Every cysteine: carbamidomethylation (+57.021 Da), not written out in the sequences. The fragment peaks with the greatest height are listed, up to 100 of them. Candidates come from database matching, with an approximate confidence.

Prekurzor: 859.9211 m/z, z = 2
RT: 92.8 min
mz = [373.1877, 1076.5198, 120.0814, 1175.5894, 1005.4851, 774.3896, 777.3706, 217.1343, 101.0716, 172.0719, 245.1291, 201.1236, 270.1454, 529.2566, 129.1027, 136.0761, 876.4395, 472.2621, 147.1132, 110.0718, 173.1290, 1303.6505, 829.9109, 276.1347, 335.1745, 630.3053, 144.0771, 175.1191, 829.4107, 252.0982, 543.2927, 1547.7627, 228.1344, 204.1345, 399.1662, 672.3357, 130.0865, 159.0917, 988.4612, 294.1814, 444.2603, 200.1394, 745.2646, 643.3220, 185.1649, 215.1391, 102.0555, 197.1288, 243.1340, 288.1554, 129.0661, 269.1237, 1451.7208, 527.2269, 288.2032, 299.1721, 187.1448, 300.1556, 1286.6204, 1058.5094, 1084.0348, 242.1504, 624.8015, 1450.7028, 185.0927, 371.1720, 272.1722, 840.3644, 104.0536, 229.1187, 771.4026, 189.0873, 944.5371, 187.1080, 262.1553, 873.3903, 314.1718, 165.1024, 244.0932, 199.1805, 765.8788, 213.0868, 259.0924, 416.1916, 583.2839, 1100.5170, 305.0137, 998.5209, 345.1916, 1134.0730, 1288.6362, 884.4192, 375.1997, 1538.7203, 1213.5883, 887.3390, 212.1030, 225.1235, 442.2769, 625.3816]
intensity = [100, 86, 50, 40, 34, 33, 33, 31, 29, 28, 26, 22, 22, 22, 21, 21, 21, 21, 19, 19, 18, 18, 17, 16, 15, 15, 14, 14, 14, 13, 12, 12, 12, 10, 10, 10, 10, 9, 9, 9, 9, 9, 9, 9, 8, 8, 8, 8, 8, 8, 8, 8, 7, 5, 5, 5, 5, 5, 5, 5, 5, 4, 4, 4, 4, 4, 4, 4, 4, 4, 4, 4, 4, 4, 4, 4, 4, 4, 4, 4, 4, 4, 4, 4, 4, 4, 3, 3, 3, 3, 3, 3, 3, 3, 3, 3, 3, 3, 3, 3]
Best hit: (+43.01)-QPFQVAEVFTGHMGK
Probability: 0.99
Precursor mass error: +1.8 ppm
Intensity explained: 71%
Bond coverage: 13 of 14
Source protein: ATP synthase F(1) complex subunit beta, mitochondrial (ATP5F1B, P06576)
Organism: Homo sapiens
Precursor neutral mass: 1717.828 Da
Order not shown by the fragments: G11-H12
Matched peaks: 101.0716 imm Q | 102.0555 imm E | 104.0536 imm M | 110.0718 imm H | 120.0814 imm F | 129.1027 y1-18 | 130.0865 y1-17 | 144.0771 a1 | 147.1132 y1 | 172.0719 b1 | 187.1080 y2-17 | 200.1394 internal-QV-28 | 201.1236 internal-EV-28 | 204.1345 y2 | 217.1343 internal-PF-28 | 228.1344 internal-QV | 229.1187 internal-EV | 245.1291 internal-PF | 252.0982 b2-17 | 269.1237 b2 | 276.1347 internal-FQ | 299.1721 internal-QVA | 300.1556 internal-VAE | 335.1745 y3 | 373.1877 internal-PFQ | 399.1662 b3-17 | 416.1916 b3 | 527.2269 b4-17 | 529.2566 y5 | 543.2927 internal-PFQVA | 630.3053 y6 | 643.3220 b5 | 672.3357 internal-PFQVAE | 765.8788 y14-17(2+) | 774.3896 y14(2+) | 777.3706 y7 | 876.4395 y8 | 988.4612 y9-17 | 1005.4851 y9 | 1058.5094 y10-18 | 1076.5198 y10 | 1175.5894 y11 | 1286.6204 y12-17 | 1303.6505 y12 | 1450.7028 y13 | 1547.7627 y14

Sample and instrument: The sample was taken from Homo sapiens. Sample details: material: kidney tissue; method: LC-MS/MS, Q Exactive HF. Fragmentation method: HCD.